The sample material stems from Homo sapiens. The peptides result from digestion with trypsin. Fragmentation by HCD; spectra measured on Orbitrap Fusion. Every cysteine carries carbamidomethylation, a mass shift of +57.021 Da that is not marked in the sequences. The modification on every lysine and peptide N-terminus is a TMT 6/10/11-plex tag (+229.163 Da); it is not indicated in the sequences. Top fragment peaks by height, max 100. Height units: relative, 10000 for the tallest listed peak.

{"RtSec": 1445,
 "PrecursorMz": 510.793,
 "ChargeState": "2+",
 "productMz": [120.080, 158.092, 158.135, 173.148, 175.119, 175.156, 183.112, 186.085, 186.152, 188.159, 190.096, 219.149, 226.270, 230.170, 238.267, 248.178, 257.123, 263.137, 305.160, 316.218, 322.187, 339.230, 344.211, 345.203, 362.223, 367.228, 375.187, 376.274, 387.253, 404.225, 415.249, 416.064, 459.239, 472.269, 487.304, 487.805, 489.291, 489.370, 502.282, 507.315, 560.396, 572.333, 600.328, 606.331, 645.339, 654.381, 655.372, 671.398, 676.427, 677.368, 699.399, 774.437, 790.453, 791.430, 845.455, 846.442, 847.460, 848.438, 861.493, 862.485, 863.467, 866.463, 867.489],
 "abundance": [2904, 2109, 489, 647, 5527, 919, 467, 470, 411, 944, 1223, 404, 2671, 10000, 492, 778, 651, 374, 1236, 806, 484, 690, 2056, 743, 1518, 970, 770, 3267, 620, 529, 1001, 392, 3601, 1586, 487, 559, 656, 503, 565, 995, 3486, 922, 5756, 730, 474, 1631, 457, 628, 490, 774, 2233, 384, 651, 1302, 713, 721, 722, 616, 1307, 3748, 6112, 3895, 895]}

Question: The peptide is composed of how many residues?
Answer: A total of 7 residues.

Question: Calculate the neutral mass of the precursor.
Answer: 1019.571 Da, found by subtracting 1.00728 from the m/z and multiplying the difference by 2.

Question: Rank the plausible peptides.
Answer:
  NAGQVFR: secure, 98%

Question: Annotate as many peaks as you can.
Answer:
| m/z | ion |
|---|---|
| 230.17 | tag ion |
| 600.33 | b4 |
| 175.12 | y1 |
| 120.08 | imm F |
| 699.40 | b5 |
| 158.09 | y1-NH3 |
| 344.21 | b1 |
| 472.27 | b3 |
| 305.16 | y2-NH3 |
| 415.25 | b2 |
| 572.33 | a4 |
| 316.22 | a1 |
| 677.37 | y6 |
| 606.33 | y5 |
| 257.12 | internal AGQ |
| 671.40 | a5 |
| 387.25 | a2 |
| 502.28 | parent-NH3^2 |
| 404.23 | y3-NH3 |
| 322.19 | y2 |